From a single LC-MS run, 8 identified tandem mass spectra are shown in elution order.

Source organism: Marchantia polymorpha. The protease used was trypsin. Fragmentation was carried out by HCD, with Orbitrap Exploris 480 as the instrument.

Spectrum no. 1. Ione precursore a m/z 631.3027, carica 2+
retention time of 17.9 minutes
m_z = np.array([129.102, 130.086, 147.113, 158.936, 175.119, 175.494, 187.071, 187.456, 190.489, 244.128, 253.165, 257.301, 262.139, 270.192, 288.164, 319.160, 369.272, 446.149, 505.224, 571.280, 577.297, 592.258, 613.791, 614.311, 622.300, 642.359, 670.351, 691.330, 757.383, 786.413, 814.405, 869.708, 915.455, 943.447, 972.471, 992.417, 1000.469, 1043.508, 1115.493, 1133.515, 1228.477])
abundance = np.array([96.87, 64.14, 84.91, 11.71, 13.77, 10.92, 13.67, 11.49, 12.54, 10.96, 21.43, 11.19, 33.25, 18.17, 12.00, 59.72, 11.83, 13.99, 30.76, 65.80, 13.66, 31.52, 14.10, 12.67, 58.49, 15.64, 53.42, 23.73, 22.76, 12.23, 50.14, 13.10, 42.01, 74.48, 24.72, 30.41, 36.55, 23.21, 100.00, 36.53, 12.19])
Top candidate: LRDGEVSGEGDK, probability 99%
Explained peaks: 1115.493 b11; 129.102 y1-H2O; 147.113 y1; 943.447 b9; 571.280 b5; 130.086 y1-NH3; 319.160 y3; 622.300 precursor-H2O 2+; 670.351 b6; 814.405 b8; 915.455 a9; 1000.469 b10; 262.139 y2; 592.258 y6; 505.224 y5; 992.417 y10; 972.471 a10; 691.330 y7; 757.383 b7; 253.165 b2-NH3; 270.192 b2; 642.359 a6; 187.071 int GE; 786.413 a8; 244.128 y2-H2O

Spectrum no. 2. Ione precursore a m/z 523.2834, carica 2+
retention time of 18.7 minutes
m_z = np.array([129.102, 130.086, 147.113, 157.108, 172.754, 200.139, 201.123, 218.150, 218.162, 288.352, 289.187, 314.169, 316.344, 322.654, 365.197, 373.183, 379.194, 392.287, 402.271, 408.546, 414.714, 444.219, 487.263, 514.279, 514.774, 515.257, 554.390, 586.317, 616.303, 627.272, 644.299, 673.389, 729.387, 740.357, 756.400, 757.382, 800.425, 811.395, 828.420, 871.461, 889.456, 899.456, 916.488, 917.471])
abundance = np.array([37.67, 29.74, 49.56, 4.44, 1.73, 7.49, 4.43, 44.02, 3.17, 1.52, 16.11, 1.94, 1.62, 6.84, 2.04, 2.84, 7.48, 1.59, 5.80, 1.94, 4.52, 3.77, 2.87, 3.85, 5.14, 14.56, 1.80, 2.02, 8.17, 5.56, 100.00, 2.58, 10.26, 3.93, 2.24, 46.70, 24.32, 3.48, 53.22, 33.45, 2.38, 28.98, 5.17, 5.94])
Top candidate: RSEAAEIAAK, probability 99%
Explained peaks: 644.299 b6; 828.420 b8; 147.113 y1; 757.382 b7; 218.150 y2; 129.102 y1-H2O; 871.461 a9; 130.086 y1-NH3; 899.456 b9; 800.425 a8; 289.187 y3; 515.257 b5; 729.387 a7; 616.303 a6; 200.139 y2-H2O; 379.194 b7 2+; 322.654 b6 2+; 402.271 y4; 627.272 b6-NH3; 514.774 precursor-NH3 2+; 414.714 b8 2+; 201.123 y2-NH3; 740.357 b7-NH3; 514.279 precursor-H2O 2+; 444.219 b4; 811.395 b8-NH3; 487.263 a5; 373.183 b3; 673.389 y7; 889.456 y9; 314.169 int AEI

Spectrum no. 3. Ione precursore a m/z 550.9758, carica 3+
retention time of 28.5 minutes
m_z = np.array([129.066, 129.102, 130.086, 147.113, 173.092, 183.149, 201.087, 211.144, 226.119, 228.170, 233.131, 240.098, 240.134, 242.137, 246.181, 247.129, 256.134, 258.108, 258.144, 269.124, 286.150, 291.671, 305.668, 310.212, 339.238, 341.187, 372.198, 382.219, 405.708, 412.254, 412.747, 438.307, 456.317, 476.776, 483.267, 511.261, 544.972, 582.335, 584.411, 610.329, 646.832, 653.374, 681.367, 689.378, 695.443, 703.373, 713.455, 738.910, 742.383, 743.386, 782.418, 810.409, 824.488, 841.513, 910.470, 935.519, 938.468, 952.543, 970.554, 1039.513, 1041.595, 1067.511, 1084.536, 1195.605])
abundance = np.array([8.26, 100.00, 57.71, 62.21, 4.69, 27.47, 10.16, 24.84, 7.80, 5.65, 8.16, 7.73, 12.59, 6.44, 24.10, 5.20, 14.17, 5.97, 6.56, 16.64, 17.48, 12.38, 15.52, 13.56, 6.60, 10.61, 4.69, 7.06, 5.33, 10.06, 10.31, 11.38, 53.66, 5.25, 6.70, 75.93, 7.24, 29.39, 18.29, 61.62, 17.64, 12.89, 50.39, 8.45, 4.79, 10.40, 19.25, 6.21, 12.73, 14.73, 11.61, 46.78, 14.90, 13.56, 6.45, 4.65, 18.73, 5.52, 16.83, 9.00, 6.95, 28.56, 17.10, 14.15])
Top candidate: ERPQVAEQEKPIVK, probability 95%
Explained peaks: 129.102 y1-H2O; 511.261 b4; 147.113 y1; 610.329 b5; 130.086 y1-NH3; 456.317 y4; 681.367 b6; 810.409 b7; 582.335 a5; 1067.511 b9; 183.149 int PI-CO; 211.144 int PI; 246.181 y2; 713.455 y6; 938.468 b8; 584.411 y5; 646.832 b11 2+; 286.150 b2; 970.554 y8; 269.124 b2-NH3; 305.668 b5 2+; 824.488 y7-NH3; 256.134 b4 2+; 1195.605 b10; 310.212 int PIV; 841.513 y7; 653.374 a6; 240.134 int EK-H2O; 782.418 a7; 438.307 y4-H2O; 341.187 b6 2+; 703.373 b12 2+; 412.747 y7-NH3 2+; 201.087 int AE; 412.254 y7-H2O 2+; 1039.513 a9; 226.119 int PQ; 240.098 int EQ-H2O; 544.972 precursor-H2O 3+; 382.219 int RPQ; 1041.595 y9; 483.267 a4; 339.238 int KPI; 258.144 int EK; 910.470 a8; 258.108 int EQ; 228.170 y2-H2O; 952.543 y8-H2O; 405.708 b7 2+; 476.776 y8-H2O 2+; 247.129 b4-H2O 2+; 695.443 y6-H2O; 173.092 int AE-CO

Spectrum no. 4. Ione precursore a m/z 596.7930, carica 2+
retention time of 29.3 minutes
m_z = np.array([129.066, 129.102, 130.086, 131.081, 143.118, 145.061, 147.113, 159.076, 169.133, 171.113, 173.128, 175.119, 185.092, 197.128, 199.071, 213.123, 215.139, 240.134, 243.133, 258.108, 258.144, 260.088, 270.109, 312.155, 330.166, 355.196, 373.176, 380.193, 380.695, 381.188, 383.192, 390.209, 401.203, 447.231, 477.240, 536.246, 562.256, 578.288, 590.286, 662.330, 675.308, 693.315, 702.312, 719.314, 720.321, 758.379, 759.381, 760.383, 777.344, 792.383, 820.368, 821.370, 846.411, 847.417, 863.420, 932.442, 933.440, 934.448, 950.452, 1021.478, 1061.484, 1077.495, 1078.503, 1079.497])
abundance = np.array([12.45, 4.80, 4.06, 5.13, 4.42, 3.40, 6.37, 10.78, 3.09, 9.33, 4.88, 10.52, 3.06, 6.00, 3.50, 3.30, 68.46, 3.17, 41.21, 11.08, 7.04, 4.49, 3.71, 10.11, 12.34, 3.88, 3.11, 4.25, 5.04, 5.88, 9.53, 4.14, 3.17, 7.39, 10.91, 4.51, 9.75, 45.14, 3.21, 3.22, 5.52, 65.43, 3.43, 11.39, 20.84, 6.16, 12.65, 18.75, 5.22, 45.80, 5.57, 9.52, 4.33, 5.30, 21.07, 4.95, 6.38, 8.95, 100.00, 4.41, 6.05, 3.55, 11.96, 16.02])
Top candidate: LESAVDTSSQR, probability 99%
Explained peaks: 950.452 y9; 215.139 a2; 693.315 y6; 792.383 y7; 578.288 y5; 243.133 b2; 863.420 y8; 1079.497 y10; 330.166 b3; 477.240 y4; 159.076 int SA; 175.119 y1; 312.155 b3-H2O; 383.192 b4-H2O; 171.113 int AV; 258.144 int SAV; 1061.484 y10-H2O; 675.308 y6-H2O; 131.081 int SA-CO; 932.442 y9-H2O; 143.118 int AV-CO; 390.209 y3; 240.134 int SAV-H2O; 401.203 b4

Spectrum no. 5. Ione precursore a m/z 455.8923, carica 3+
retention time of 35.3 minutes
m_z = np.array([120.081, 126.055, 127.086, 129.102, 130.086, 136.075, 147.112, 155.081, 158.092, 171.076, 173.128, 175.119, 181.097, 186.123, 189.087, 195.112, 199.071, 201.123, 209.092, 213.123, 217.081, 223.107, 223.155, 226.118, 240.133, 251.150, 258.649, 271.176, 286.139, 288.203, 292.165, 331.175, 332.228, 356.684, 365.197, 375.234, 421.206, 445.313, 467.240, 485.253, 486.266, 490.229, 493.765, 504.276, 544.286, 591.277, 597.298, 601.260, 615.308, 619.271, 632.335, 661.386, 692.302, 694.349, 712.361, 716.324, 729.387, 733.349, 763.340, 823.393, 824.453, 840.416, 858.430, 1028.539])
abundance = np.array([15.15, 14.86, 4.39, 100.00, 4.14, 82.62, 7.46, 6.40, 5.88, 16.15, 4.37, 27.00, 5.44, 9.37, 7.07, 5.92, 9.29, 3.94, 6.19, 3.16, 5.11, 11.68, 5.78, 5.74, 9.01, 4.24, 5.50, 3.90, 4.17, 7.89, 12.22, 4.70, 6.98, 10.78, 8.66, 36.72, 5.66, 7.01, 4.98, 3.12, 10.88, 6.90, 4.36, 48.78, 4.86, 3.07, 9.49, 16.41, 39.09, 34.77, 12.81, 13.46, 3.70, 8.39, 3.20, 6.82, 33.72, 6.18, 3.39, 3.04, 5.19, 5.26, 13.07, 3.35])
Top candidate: ESYKEPQESLR, probability 99%
Explained peaks: 136.075 imm. Y; 504.276 y4; 615.308 y5-NH3; 375.234 y3; 619.271 b5-H2O; 729.387 y6; 175.119 y1; 858.430 y7; 632.335 y5; 292.165 int YK; 486.266 y4-H2O; 356.684 y6-NH3 2+; 199.071 b2-H2O; 365.197 y6 2+; 288.203 y2; 189.087 a2; 490.229 b4-H2O; 716.324 b6-H2O; 158.092 y1-NH3; 226.118 int PQ; 421.206 y7-NH3 2+; 840.416 y7-H2O; 217.081 b2; 173.128 int SL-CO; 493.765 y8 2+; 201.123 int SL; 271.176 y2-NH3; 712.361 y6-NH3; 485.253 y8-NH3 2+
Probable second peptide in the scan: GKGPGFYSEIGKK (3+, m/z 456.58): 147.112 y1; 186.123 b2; 332.228 y3; 445.313 y4; 544.286 b6; 661.386 y6; 824.453 y7; 1028.539 y9

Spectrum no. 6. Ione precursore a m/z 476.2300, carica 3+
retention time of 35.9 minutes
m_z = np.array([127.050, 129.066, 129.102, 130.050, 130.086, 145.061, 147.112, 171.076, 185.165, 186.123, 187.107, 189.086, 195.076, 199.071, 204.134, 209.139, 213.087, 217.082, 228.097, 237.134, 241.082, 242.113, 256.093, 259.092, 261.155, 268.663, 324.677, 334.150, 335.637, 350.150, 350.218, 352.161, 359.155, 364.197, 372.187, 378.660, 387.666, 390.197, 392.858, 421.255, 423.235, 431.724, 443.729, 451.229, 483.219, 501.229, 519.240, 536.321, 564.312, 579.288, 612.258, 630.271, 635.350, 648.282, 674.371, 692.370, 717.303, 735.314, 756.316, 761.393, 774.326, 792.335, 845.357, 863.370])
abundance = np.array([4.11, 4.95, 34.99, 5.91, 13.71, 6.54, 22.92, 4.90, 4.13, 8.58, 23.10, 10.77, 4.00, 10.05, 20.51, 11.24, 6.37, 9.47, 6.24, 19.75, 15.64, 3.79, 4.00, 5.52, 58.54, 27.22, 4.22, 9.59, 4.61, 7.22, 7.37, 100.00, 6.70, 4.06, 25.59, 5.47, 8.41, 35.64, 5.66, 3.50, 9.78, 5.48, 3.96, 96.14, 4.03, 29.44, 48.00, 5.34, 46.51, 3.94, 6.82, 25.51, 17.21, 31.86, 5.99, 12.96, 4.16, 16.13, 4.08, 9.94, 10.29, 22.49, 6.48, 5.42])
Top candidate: DVHVIAGSEEEGGK, probability 99%
Explained peaks: 352.161 b3; 451.229 b4; 261.155 y3; 519.240 y5; 564.312 b5; 390.197 y4; 129.102 y1-H2O; 648.282 y6; 501.229 y5-H2O; 372.187 y4-H2O; 630.271 y6-H2O; 187.107 a2; 147.112 y1; 792.335 y8; 204.134 y2; 237.134 int VH; 635.350 b6; 735.314 y7; 241.082 int EE-H2O; 130.086 y1-NH3; 692.370 b7; 209.139 int VH-CO; 189.086 int SE-CO; 774.326 y8-H2O; 199.071 int SE-H2O; 761.393 b8-H2O; 423.235 a4; 334.150 b3-H2O; 217.082 int SE; 186.123 y2-H2O; 387.666 y8-H2O 2+; 350.218 int HVI; 359.155 y7-H2O 2+; 145.061 int GS; 845.357 y9-H2O; 259.092 int EE; 863.370 y9; 536.321 a5; 129.066 int AG; 717.303 y7-H2O; 127.050 int GS-H2O; 421.255 int HVIA

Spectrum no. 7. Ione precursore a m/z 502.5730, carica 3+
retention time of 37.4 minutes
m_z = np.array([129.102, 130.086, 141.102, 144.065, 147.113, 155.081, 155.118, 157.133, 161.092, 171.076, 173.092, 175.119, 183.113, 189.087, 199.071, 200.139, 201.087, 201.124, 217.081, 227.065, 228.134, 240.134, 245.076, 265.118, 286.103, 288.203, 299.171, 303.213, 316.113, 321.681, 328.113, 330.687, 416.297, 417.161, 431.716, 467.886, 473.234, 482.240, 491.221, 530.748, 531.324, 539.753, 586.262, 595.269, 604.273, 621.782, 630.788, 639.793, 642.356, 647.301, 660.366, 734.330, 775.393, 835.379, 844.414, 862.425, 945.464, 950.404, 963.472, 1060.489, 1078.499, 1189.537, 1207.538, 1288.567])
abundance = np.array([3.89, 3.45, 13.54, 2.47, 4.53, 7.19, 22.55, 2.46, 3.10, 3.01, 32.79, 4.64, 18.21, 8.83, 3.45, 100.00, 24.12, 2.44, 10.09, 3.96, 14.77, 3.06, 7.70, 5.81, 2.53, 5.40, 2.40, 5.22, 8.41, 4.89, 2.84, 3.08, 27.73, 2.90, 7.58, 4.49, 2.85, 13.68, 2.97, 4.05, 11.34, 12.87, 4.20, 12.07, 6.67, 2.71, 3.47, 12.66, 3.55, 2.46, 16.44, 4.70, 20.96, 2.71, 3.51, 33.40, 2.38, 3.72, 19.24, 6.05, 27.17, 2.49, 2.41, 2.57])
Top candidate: NIAEDTSDEDLRK, probability 99%
Explained peaks: 200.139 a2; 862.425 y7; 173.092 int AE-CO; 416.297 y3; 1078.499 y9; 201.087 int AE; 775.393 y6; 963.472 y8; 660.366 y5; 228.134 b2; 482.240 y8 2+; 539.753 y9 2+; 639.793 y11 2+; 595.269 y10-H2O 2+; 531.324 y4; 217.081 int DT; 189.087 int TS; 316.113 int AED; 245.076 int ED; 431.716 y7 2+; 604.273 y10 2+; 1060.489 y9-H2O; 303.213 y2; 321.681 y5-H2O 2+; 147.113 y1; 530.748 y9-H2O 2+; 227.065 int ED-H2O; 129.102 y1-H2O; 642.356 y5-H2O; 844.414 y7-H2O; 630.788 y11-H2O 2+; 199.071 int DT-H2O; 130.086 y1-NH3; 161.092 int TS-CO; 330.687 y5 2+; 171.076 int TS-H2O; 417.161 int AEDT; 473.234 y8-H2O 2+; 1189.537 y10-H2O; 1207.538 y10; 299.171 b3; 945.464 y8-H2O

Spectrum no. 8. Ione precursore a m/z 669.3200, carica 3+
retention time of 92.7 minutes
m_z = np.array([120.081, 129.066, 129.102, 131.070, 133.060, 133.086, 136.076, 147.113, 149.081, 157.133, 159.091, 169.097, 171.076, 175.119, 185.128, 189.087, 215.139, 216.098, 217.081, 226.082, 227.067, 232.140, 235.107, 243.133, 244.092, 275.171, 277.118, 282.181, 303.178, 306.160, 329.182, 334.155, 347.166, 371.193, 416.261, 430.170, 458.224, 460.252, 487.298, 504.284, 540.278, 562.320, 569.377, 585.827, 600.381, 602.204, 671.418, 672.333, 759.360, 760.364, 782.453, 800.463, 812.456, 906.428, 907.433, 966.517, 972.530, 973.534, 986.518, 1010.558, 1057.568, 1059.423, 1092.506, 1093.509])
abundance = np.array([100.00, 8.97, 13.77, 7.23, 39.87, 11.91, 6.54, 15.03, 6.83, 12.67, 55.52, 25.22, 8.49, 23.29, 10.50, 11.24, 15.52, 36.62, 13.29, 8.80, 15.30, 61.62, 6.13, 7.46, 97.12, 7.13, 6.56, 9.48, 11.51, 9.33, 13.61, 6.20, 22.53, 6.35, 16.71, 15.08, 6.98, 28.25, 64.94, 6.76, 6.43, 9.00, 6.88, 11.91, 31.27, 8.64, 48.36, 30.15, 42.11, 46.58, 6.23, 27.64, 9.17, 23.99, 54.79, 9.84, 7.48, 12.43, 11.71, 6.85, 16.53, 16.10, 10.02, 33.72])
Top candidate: SQLEQGDADDFEAIALQR, probability 99%
Explained peaks: 120.081 imm. F; 244.092 int GDA; 487.298 y4; 671.418 y6; 216.098 b2; 600.381 y5; 800.463 y7; 175.119 y1; 416.261 y3; 1059.423 b10; 329.182 b3; 303.178 y2; 458.224 b4; 371.193 int QLE; 782.453 y7-H2O